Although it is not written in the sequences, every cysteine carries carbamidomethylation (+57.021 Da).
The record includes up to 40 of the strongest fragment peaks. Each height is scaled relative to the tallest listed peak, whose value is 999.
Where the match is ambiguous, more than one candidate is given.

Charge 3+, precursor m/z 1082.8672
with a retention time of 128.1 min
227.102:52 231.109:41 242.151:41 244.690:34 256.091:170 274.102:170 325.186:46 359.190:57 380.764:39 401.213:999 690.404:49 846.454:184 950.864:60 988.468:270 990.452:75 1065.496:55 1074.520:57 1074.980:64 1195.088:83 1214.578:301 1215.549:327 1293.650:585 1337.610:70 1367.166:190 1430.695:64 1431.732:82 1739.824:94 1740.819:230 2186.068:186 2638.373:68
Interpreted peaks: {"y3 +PER": 401.213, "y8": 988.468, "y10 +PE": 1214.578, "y14": 1739.824, "y17^2 +HRD": 1074.520, "y20^2 +GAI": 1195.088, "y24^2": 1430.695, "b3 +GTD": 274.102, "y17-H2O^2": 1065.496, "b3-H2O": 256.091, "PE internal": 227.102, "IQ internal": 242.151, "PVGA internal": 325.186}
Assignment: GTDIQFPVGAIHRDPELWPEPEVFDPER
Estimated confidence: good
Lower-ranked matches: none in contention
Theoretical neutral mass: 3245.5782 Da | Intensity explained: 51% | Bonds covered: 8 of 27 | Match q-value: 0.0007 | Protein match: CYP3A (MEDL_13634, A0A8S3QVL4) | Location: 406-433 | Organism: Mytilus edulis | Neutral mass: 3245.580 Da

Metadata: Origin (species): Mytilus edulis. Sample details: material: digestive gland mitochondria; extract: phosphoprotein enrichment; treatment: normoxic control. For digestion, trypsin was used. Which instrument? Q Exactive.